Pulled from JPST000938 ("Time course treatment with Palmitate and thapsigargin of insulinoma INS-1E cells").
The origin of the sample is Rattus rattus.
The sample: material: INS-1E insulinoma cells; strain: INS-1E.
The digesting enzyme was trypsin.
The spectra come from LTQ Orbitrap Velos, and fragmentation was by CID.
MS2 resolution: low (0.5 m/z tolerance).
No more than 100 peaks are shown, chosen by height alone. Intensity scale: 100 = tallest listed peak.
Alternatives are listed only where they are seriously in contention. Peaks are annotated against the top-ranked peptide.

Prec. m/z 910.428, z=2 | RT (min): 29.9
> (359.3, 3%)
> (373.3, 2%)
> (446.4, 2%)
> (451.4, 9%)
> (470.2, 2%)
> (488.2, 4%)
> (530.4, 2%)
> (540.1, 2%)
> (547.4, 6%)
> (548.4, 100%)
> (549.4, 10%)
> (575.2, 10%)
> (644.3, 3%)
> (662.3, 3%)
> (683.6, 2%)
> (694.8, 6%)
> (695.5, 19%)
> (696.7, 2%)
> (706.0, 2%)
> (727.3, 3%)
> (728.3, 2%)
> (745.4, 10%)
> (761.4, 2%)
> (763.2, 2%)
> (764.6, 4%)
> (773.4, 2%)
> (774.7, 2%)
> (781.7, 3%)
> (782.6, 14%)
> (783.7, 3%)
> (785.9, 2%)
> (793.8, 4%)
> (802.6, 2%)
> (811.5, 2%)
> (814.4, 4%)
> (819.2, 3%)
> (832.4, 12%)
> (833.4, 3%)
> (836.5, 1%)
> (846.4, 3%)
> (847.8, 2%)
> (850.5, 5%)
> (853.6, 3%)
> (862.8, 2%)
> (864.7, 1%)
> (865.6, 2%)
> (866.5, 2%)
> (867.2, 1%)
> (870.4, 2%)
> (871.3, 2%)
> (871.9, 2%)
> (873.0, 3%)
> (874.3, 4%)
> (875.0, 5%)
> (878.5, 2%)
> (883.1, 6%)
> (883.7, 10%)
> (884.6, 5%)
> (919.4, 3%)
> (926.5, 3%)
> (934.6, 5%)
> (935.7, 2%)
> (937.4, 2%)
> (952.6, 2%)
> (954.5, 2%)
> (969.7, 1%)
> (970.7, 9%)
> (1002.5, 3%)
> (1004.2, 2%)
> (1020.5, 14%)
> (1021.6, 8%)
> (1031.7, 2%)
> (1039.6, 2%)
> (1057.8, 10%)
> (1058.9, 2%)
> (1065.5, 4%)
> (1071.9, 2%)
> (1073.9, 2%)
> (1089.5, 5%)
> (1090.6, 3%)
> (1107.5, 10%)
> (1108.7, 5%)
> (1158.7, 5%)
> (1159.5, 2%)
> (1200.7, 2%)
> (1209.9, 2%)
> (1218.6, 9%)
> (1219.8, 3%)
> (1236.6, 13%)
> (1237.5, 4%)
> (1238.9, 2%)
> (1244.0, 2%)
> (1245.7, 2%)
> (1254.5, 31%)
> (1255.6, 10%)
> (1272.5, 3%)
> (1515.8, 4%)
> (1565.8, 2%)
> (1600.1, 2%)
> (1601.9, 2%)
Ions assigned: 451.4 (y1 +K[+304.2054]), 548.4 (y2 +P), 695.5 (y3 +F), 782.6 (y4 +S), 883.7 (y5 +T), 970.7 (y6 +S), 1057.8 (y7 +S), 1158.7 (y8 +T), 1245.7 (y9 +S), 488.2 (b4), 575.2 (b5 +S), 662.3 (b6 +S), 850.5 (b8 +TS), 937.4 (b9 +S), 1272.5 (b12 +TSF), 764.6 (y4-H2O), 952.6 (y6-H2O), 1039.6 (y7-H2O), 644.3 (b6-H2O), 745.4 (b7-H2O), 832.4 (b8-H2O), 919.4 (b9-H2O), 1020.5 (b10-H2O), 1107.5 (b11-H2O), 1254.5 (b12-H2O), 547.4 (a5), 549.4 (y2 13C), 696.7 (y3 13C), 783.7 (y4 13C), 884.6 (y5 13C), 1021.6 (b10-H2O 13C), 1058.9 (y7 13C), 1108.7 (b11-H2O 13C), 1159.5 (y8 13C)
Best match: [+42.0106]-SDQDSSTSSTSFPK[+304.2054] (confident)
Monoisotopic mass: 1818.8426 Da | Matched intensity: 64% | Bonds covered: 10 of 13 | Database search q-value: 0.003 | Protein: ATP-dependent 6-phosphofructokinase, platelet type (Pfkp, P47860) | Order not fixed by the main ion series: S1-D4